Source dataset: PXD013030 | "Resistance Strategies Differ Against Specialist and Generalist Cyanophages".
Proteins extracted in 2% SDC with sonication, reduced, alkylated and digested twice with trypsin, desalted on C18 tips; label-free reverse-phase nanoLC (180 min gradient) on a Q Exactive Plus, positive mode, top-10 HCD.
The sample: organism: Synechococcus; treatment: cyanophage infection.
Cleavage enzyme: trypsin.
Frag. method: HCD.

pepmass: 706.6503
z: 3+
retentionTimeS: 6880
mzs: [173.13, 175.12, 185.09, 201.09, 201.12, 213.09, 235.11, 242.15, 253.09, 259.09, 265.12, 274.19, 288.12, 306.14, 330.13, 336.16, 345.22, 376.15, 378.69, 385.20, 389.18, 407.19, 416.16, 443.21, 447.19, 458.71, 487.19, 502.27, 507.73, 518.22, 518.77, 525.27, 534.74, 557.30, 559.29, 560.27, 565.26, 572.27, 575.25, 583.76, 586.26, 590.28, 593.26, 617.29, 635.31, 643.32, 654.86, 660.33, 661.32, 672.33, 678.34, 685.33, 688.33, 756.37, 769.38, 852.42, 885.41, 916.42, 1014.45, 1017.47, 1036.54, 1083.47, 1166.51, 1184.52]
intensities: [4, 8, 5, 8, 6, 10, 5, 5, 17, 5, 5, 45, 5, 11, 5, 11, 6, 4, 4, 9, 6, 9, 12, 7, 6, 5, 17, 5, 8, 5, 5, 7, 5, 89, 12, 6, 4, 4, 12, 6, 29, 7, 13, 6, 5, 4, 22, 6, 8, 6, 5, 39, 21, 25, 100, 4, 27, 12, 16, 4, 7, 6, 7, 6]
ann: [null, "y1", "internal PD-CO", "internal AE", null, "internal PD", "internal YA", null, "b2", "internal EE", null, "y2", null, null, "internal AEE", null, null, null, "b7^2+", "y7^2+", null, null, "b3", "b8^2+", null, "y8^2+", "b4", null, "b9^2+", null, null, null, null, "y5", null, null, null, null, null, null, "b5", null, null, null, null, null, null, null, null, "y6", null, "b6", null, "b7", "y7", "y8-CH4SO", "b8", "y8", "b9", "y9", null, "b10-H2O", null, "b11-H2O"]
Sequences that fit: {"DHYAVVAEESTM[+15.9949]PDPADVR": 0.99}
Mods: oxidation on M12 | Bonds covered: 15 of 18 | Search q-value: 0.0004 | Residues the ladder does not order: D1-H2, P15-D17